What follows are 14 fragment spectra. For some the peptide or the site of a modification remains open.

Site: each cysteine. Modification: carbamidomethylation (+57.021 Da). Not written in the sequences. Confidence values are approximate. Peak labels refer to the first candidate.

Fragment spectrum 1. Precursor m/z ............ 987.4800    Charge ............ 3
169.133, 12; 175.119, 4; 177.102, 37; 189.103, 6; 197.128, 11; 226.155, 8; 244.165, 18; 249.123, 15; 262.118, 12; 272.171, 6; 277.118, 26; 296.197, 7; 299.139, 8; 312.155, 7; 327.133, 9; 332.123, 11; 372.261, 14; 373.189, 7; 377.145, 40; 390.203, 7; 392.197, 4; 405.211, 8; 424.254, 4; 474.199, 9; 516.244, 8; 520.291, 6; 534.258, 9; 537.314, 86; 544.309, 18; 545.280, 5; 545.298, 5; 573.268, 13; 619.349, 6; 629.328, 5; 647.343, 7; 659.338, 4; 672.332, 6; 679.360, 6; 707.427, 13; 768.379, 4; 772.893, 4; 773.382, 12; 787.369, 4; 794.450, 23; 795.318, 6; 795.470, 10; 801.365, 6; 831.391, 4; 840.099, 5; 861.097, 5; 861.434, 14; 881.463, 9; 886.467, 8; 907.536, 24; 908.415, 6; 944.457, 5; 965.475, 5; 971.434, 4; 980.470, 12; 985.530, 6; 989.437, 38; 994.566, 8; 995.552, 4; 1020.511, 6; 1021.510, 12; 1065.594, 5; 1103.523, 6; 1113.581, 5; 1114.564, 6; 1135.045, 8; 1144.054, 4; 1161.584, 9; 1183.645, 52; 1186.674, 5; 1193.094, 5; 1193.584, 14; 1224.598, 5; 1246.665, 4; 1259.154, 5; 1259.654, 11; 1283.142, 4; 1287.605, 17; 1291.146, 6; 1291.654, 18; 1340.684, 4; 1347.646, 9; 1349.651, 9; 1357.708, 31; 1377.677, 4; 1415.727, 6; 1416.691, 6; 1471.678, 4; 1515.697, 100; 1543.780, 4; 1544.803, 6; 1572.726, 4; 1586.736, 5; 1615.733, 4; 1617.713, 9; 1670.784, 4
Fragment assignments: none
Sequence: no confident match

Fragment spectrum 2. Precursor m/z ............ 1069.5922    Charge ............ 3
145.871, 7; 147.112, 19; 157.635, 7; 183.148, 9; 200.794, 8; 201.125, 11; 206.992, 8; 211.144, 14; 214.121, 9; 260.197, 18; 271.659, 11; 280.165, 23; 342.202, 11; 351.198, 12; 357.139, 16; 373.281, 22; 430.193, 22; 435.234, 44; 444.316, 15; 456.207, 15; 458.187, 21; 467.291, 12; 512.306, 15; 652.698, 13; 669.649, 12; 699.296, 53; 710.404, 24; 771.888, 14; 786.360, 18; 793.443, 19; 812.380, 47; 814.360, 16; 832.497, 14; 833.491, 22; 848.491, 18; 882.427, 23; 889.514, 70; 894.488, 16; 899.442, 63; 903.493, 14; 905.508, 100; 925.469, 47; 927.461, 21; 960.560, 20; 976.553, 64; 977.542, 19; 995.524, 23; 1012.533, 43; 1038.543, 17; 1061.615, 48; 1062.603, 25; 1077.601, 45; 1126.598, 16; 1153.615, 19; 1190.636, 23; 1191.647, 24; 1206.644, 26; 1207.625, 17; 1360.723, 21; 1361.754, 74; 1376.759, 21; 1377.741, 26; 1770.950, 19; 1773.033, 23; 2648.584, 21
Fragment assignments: none
Sequence: not identified

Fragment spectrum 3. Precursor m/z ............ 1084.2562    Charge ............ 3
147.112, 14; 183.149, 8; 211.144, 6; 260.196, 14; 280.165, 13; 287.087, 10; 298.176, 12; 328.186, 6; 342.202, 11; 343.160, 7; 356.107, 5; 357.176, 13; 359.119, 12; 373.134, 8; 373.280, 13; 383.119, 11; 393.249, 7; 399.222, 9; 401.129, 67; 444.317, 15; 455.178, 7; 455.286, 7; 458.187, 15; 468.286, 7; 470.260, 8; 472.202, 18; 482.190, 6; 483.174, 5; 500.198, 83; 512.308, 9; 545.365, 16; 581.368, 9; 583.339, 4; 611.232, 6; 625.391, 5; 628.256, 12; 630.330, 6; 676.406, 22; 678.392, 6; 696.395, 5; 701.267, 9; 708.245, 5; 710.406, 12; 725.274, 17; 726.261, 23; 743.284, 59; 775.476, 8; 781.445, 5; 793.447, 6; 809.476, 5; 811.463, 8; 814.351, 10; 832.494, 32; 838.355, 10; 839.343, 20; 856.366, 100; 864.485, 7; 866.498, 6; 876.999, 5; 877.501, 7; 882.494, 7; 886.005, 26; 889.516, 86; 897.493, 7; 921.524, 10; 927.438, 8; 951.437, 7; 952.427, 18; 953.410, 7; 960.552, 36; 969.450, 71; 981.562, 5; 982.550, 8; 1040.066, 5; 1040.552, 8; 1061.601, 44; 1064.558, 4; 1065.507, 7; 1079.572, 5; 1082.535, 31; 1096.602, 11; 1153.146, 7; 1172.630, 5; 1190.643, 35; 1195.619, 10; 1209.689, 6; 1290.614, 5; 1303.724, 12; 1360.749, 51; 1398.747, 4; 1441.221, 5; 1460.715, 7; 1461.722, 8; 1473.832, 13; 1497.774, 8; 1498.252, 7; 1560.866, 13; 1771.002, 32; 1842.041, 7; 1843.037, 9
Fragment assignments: none
Sequence: no peptide assigned

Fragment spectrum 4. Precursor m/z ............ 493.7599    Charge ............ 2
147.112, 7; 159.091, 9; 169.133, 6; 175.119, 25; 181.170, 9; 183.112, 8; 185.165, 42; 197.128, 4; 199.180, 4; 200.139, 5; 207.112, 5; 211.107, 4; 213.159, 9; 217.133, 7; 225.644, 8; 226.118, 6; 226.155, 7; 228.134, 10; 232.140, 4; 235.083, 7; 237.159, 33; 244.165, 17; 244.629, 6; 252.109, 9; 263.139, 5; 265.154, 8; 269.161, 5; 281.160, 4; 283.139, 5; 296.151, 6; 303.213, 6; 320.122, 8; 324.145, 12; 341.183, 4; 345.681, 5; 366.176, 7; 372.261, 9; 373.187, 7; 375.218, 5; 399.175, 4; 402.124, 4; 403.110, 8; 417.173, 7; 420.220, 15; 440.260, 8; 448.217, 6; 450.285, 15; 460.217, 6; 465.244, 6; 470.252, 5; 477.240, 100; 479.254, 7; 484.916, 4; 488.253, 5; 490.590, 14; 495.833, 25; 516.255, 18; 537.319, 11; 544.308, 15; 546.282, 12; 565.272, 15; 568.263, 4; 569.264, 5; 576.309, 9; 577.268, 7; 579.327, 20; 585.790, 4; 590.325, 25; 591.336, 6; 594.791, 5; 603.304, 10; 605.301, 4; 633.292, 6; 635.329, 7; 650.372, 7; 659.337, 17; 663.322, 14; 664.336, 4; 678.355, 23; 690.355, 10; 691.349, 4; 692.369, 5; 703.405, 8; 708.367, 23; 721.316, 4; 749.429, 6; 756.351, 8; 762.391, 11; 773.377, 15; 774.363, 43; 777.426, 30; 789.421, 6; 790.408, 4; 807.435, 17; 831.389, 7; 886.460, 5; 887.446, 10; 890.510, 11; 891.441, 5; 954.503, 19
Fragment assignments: none
Sequence: unknown

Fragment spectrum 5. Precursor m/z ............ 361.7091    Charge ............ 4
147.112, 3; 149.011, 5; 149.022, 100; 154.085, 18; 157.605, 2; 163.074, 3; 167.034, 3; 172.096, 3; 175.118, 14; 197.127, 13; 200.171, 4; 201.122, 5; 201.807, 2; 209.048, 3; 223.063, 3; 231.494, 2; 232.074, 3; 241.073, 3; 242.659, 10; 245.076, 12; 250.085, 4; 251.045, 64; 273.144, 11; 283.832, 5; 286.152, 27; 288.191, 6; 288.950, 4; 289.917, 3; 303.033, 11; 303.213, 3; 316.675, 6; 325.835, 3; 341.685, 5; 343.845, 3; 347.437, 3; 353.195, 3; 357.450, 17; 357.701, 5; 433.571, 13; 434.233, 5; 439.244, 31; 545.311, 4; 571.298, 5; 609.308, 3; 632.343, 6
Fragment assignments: none
Sequence: unknown

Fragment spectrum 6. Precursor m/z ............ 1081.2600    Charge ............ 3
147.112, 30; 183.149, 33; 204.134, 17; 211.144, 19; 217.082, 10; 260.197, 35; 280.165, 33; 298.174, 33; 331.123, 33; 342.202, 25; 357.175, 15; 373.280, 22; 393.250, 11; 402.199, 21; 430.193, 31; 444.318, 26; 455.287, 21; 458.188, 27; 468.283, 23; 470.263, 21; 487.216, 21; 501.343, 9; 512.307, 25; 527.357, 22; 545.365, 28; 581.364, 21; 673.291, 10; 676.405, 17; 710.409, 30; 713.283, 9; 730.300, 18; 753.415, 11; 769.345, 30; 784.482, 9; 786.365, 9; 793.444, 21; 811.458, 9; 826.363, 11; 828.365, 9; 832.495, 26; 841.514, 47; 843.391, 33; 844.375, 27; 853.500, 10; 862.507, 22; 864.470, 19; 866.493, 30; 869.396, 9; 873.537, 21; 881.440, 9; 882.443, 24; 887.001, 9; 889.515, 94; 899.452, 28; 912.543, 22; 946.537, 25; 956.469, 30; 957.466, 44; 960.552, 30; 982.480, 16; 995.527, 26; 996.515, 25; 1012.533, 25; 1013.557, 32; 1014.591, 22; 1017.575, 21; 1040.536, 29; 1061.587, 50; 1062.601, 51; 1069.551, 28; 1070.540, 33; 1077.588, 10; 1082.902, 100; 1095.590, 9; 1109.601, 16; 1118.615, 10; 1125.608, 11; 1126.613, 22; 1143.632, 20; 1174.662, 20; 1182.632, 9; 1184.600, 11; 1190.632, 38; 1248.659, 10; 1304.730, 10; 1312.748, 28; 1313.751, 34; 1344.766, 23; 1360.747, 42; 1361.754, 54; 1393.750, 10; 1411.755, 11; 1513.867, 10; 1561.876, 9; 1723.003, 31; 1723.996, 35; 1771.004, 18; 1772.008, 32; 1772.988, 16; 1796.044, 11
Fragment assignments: none
Sequence: none found

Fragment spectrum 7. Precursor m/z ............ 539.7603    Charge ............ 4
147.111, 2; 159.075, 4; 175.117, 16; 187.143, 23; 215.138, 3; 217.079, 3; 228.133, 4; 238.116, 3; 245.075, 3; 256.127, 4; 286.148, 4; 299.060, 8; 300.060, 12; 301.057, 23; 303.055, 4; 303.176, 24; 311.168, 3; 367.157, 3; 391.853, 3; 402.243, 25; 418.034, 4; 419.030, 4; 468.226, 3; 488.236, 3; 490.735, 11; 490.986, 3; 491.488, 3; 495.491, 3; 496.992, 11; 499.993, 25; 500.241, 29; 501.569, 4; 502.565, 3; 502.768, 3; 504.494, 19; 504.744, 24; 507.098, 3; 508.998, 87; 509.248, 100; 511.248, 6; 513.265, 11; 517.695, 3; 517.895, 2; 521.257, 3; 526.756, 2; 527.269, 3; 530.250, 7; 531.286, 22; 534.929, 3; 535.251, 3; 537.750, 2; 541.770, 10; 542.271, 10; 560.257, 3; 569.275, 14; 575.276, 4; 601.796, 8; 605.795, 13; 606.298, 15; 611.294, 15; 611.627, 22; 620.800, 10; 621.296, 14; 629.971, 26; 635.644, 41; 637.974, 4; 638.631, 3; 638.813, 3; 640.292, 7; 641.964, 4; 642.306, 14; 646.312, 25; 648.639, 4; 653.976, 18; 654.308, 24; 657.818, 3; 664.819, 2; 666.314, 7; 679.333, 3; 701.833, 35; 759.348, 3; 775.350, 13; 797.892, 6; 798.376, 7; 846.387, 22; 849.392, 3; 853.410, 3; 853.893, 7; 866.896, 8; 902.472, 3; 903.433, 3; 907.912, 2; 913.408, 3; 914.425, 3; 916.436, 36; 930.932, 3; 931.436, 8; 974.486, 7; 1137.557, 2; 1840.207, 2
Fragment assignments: none
Sequence: unknown

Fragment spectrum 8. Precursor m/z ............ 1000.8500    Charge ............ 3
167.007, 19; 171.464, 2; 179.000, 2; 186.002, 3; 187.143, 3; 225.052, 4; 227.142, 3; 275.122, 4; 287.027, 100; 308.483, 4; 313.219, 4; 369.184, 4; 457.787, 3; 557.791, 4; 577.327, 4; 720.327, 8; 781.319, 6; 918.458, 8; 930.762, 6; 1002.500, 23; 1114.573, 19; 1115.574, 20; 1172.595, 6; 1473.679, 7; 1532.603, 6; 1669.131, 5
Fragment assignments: none
Sequence: not identified

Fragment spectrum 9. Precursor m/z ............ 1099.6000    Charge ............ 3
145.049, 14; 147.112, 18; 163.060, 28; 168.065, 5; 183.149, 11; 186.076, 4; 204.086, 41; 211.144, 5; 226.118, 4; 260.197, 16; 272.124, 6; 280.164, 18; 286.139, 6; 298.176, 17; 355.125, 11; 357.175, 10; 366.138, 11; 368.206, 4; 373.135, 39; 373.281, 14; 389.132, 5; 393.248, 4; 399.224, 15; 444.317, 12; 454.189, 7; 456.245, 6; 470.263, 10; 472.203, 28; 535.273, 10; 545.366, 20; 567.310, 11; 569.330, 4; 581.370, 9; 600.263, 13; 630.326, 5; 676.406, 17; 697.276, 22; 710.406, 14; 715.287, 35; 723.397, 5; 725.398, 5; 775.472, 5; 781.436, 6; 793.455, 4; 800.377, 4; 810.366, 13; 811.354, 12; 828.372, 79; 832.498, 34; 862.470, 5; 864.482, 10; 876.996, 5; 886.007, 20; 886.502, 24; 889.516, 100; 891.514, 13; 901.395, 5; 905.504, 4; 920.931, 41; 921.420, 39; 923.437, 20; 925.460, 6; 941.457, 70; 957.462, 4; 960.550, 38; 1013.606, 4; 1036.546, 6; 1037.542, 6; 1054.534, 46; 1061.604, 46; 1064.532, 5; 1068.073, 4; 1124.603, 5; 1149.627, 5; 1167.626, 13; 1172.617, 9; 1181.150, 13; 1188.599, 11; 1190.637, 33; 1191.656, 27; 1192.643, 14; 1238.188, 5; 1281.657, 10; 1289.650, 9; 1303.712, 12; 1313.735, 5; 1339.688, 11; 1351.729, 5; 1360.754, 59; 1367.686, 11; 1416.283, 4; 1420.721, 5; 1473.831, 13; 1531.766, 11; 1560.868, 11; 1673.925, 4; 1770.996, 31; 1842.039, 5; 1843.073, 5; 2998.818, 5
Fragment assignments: none
Sequence: none found

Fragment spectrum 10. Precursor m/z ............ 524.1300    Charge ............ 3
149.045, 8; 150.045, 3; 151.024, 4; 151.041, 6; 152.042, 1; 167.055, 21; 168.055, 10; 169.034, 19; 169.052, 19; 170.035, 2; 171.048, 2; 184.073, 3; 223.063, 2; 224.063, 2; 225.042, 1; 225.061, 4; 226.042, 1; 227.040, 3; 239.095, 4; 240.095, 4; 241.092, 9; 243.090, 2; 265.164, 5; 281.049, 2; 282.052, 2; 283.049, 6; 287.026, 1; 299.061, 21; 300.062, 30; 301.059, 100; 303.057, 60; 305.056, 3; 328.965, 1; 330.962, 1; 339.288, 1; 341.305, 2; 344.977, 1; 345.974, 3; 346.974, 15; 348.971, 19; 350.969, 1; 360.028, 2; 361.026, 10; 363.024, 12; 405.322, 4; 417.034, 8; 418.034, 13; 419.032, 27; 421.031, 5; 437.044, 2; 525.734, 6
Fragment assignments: none
Sequence: no peptide assigned

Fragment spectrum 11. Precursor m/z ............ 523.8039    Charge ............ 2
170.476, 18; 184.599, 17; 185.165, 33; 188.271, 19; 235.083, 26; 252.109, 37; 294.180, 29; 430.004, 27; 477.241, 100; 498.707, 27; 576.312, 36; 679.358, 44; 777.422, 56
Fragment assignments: none
Sequence: unidentified

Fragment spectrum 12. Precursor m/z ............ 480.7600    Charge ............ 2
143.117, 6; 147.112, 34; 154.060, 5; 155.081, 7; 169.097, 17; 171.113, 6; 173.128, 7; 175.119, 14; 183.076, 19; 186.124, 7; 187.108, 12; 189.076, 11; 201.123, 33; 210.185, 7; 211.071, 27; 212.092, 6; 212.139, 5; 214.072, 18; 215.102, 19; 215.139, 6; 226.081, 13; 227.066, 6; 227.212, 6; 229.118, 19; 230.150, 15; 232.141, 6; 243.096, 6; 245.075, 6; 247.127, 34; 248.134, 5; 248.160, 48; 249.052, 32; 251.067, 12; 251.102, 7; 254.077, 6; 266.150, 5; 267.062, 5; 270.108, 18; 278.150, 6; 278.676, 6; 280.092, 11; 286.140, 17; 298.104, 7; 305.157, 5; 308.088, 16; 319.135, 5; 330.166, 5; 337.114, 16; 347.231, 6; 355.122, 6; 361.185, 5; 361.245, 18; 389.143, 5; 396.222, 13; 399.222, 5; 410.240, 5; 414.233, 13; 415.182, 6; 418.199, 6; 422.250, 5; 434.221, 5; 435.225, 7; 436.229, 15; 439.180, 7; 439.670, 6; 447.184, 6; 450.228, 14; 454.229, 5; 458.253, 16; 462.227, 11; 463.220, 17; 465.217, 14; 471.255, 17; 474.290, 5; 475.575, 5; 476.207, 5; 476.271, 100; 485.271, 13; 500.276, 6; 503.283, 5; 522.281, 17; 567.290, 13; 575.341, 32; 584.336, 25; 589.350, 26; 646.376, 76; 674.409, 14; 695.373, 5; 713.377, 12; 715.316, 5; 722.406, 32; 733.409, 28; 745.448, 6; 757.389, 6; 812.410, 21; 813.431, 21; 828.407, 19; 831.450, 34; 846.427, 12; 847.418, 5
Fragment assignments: none
Sequence: no reliable match

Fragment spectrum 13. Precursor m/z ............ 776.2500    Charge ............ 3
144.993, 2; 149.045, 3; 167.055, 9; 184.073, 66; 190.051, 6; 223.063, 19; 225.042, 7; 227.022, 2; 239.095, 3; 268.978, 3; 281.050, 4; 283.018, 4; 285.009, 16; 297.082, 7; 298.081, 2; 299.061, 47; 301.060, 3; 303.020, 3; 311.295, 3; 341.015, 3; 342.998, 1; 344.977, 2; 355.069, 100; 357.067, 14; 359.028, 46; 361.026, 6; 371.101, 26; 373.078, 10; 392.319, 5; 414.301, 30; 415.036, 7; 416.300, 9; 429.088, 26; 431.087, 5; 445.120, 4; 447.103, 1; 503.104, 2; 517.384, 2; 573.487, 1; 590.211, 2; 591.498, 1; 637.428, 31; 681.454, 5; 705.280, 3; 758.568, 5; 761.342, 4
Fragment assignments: none
Sequence: no confident match

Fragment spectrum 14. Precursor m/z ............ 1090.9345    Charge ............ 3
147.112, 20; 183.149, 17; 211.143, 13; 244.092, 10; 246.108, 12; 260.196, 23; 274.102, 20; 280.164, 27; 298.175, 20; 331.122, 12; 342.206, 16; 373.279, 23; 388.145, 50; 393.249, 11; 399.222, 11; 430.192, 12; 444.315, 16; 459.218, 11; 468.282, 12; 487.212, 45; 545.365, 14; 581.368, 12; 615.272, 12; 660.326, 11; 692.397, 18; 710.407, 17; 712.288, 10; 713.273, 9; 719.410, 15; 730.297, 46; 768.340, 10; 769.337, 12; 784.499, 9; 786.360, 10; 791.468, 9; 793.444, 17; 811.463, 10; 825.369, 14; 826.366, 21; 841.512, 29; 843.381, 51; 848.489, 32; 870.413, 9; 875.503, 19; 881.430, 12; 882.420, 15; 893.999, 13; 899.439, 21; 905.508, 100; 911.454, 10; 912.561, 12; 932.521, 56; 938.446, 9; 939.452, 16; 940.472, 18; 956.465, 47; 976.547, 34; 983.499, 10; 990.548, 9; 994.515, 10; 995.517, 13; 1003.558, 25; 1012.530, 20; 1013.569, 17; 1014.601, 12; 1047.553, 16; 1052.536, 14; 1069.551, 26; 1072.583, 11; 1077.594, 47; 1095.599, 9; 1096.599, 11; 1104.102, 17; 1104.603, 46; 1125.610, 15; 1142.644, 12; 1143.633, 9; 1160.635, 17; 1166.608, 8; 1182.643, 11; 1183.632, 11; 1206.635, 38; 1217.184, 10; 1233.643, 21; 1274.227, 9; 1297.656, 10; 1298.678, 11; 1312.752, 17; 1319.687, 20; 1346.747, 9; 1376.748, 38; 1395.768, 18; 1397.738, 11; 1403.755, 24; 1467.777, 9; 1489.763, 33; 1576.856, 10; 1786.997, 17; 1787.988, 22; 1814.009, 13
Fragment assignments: none
Sequence: not identified

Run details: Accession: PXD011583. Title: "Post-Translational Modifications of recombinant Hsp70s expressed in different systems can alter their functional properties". Spectrometer: Q Exactive.